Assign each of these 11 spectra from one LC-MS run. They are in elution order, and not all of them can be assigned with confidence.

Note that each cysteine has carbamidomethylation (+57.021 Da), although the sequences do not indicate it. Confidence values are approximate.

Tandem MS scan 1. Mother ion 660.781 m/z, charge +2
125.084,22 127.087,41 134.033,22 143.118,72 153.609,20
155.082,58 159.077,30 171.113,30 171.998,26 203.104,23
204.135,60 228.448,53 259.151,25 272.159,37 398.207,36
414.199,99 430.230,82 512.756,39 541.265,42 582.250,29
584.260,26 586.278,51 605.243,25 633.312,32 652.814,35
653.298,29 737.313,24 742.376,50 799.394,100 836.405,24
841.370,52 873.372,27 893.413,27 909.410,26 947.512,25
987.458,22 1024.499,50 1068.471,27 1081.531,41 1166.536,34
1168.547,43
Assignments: -
Best candidate: no confident match

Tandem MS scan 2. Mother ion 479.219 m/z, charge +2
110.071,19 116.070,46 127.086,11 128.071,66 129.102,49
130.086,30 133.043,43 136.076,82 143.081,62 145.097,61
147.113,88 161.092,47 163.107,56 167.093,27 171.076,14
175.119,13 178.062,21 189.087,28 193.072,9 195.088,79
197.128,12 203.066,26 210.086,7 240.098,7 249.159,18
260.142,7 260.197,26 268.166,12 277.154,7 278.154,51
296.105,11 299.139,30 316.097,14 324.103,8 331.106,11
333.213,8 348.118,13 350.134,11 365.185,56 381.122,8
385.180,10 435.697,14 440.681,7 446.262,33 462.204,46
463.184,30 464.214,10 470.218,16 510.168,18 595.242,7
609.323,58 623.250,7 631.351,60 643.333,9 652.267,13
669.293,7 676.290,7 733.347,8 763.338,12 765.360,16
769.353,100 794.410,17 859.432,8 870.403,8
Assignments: [(147.113, "y1"), (260.197, "y2"), (446.262, "y4"), (609.323, "y5"), (769.353, "y6"), (385.180, "y6^2"), (870.403, "y7"), (189.087, "b2"), (129.102, "y1-H2O"), (130.086, "y1-NH3"), (171.076, "b2-H2O"), (331.106, "b3-H2O"), (161.092, "a2"), (470.218, "precursor-H2O^2"), (350.134, "internal YGE"), (381.122, "internal CYG"), (510.168, "internal CYGE"), (133.043, "imm C(cam)"), (136.076, "imm Y")]
Best candidate: STCYGEIK (probable)
Mods: only the fixed ones; Formula: C40H64N10O15S; Share of listed intensity explained: 40%; Order taken from the database: G5-E6

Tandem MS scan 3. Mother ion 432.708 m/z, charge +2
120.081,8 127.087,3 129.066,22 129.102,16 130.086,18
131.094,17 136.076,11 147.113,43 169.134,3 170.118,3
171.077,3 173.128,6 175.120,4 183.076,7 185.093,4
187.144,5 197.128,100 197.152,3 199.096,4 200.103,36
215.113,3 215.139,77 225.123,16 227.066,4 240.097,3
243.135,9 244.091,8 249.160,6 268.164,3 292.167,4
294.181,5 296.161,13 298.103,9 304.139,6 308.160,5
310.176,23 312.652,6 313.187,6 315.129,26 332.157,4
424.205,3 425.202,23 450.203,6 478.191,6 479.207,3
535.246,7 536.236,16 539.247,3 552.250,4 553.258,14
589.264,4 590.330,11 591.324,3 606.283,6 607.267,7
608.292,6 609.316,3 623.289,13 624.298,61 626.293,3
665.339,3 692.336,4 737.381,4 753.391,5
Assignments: -
Best candidate: unidentified

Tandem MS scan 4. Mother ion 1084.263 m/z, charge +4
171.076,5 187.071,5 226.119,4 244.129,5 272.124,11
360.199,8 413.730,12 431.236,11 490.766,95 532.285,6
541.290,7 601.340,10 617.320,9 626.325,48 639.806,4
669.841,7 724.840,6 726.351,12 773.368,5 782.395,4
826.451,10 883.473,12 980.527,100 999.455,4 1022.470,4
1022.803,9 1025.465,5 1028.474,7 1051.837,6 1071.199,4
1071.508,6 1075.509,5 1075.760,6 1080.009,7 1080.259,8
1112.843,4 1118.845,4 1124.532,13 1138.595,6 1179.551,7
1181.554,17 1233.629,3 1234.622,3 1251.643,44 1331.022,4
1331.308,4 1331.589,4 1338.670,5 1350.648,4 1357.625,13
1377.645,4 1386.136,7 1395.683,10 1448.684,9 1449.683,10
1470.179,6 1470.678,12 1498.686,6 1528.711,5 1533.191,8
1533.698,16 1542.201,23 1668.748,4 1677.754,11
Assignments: -
Best candidate: unknown

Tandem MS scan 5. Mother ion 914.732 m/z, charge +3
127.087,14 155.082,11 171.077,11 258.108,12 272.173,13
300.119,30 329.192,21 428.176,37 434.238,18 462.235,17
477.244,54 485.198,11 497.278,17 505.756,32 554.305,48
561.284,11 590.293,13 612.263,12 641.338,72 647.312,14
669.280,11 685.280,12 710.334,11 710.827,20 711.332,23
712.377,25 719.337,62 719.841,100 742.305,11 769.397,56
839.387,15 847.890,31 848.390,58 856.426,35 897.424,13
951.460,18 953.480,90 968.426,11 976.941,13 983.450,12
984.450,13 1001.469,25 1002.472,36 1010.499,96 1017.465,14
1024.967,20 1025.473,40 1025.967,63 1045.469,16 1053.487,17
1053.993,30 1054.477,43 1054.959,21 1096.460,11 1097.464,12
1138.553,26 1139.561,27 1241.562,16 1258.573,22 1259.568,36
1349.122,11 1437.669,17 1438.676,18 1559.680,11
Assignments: -
Best candidate: unassigned

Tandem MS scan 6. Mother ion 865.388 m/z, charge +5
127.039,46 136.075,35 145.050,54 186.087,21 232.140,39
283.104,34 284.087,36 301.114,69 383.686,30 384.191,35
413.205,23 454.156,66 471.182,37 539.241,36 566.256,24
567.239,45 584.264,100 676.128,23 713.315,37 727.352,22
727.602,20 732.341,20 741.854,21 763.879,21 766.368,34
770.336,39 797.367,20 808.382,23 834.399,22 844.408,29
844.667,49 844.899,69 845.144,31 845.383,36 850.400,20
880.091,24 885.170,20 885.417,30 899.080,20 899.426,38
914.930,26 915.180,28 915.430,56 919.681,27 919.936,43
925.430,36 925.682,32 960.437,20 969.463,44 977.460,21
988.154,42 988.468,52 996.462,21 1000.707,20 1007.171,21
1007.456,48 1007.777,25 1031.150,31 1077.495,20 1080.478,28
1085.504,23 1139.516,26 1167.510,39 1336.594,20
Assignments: -
Best candidate: unassigned

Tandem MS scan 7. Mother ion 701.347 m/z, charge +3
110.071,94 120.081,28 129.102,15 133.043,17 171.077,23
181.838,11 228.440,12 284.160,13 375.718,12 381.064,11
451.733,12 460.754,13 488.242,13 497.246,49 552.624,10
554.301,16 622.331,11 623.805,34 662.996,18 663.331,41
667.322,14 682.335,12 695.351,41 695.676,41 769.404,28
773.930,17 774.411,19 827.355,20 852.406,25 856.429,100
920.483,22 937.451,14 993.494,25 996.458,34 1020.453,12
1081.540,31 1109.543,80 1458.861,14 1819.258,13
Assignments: [(622.331, "y5"), (769.404, "y6"), (856.429, "y7"), (993.494, "y8"), (497.246, "y8^2"), (996.458, "b9"), (1109.543, "b10"), (623.805, "b11^2"), (667.322, "b12^2"), (488.242, "y8-H2O^2"), (695.351, "precursor-H2O^3"), (695.676, "precursor-NH3^3"), (110.071, "imm H"), (120.081, "imm F"), (133.043, "imm C(cam)")]
Best candidate: SCYRGTLASIHSFSVNFR (probable)
Mods: only the fixed ones; Formula: C92H140N28O27S; Share of listed intensity explained: 60%; Order taken from the database: S1-S9, S14-R18

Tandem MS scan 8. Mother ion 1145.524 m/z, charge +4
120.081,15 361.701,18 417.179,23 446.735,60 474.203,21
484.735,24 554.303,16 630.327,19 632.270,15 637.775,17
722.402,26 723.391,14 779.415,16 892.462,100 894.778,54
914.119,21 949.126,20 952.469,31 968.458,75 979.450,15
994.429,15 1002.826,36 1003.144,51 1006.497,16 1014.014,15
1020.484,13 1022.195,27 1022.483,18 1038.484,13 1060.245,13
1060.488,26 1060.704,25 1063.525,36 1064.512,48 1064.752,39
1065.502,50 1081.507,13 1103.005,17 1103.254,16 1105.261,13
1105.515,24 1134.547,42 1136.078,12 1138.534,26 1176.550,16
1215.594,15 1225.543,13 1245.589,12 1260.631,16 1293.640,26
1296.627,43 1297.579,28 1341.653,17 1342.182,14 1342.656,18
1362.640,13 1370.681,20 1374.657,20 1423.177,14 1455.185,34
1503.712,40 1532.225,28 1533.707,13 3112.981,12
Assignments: -
Best candidate: unknown

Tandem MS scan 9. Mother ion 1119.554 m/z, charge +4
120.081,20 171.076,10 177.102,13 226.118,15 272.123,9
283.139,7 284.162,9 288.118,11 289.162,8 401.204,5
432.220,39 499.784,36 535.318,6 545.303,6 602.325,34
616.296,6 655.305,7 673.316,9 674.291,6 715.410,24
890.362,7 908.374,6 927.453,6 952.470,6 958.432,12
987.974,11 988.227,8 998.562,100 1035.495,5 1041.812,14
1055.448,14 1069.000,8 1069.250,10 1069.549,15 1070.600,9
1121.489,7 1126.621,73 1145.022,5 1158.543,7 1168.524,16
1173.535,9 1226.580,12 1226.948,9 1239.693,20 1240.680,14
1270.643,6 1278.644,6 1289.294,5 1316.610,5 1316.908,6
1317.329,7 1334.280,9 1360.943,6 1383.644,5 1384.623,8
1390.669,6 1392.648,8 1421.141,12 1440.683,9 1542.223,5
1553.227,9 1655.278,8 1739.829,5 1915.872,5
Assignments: -
Best candidate: unknown

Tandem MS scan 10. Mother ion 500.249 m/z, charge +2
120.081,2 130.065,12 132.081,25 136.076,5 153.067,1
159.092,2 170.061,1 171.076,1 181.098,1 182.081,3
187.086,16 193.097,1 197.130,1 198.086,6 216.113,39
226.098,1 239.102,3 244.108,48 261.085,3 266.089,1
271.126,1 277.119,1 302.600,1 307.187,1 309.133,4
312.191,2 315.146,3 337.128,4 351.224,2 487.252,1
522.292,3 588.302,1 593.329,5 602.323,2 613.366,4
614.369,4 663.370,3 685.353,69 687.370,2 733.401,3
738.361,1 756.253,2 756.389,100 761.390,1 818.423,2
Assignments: -
Best candidate: no peptide assigned

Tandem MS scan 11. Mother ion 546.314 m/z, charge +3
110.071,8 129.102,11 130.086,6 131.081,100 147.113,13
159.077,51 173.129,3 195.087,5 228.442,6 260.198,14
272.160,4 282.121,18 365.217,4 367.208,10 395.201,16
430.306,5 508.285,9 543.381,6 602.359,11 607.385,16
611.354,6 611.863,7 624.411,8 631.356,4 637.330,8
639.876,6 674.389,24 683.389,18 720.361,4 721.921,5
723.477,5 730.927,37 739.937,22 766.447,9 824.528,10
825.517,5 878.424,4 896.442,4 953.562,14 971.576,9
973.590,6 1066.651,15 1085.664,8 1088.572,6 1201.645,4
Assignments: -
Best candidate: unassigned

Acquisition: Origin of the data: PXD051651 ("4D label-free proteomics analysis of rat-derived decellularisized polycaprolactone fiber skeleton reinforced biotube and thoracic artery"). Sample organism: Rattus norvegicus. The sample: material: decellularized polycaprolactone fiber reinforced biotube. Proteins were digested with trypsin. Measured on Orbitrap Fusion (HCD).